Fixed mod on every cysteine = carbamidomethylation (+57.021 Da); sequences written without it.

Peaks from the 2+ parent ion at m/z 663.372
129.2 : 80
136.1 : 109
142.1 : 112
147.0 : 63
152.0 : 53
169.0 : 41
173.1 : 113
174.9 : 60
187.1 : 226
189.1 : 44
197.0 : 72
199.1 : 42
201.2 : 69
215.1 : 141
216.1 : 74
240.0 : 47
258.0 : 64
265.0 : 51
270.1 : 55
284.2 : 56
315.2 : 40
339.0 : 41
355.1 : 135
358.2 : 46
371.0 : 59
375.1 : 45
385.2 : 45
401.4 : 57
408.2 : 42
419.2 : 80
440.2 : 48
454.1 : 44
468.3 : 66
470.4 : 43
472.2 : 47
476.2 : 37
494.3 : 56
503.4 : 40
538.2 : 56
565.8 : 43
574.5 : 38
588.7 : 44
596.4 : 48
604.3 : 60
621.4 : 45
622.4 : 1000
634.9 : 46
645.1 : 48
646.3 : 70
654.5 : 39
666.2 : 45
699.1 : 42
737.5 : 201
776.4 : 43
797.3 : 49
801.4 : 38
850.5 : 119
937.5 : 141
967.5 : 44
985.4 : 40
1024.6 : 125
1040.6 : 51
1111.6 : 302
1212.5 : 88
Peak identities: 187.1: a2; 215.1: b2; 284.2: b3-18; 355.1: y3; 468.3: y4; 476.2: b5; 604.3: y6-18; 622.4: y6; 654.5: prec-18^2+; 737.5: y7; 801.4: b8; 850.5: y8; 937.5: y9; 1024.6: y10; 1040.6: b11-18; 1111.6: y11; 1212.5: y12
Sequences that fit:
* LTSSSIDPGLSIK[Label:13C(6)15N(2)] 99%
Chemical formula: C51[13C]6H100N12[15N]2O21
Share of listed intensity explained: 52%
From protein: Deoxynucleotidyltransferase terminal-interacting protein 2 (DNTTIP2, Q5QJE6)
Organism: Homo sapiens
Stretches of unproven order: S11-K13

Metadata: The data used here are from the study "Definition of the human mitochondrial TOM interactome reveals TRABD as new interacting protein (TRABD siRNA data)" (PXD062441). The sample was sourced from Homo sapiens. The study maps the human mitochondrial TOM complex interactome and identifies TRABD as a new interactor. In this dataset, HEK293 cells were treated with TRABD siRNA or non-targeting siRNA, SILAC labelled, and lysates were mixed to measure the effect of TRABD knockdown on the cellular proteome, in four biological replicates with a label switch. Sample details: strain: HEK293 Flp-In T-REx; material: whole cell lysate; medium: SILAC DMEM high glucose with 10% dialyzed FBS; time: 72 h after siRNA transfection; silac mix: TRABD siRNA versus non-targeting siRNA. The protease here was trypsin. MS/MS on Orbitrap Ascend, fragmentation by HCD. Expect fragment mass errors of up to 0.5 m/z.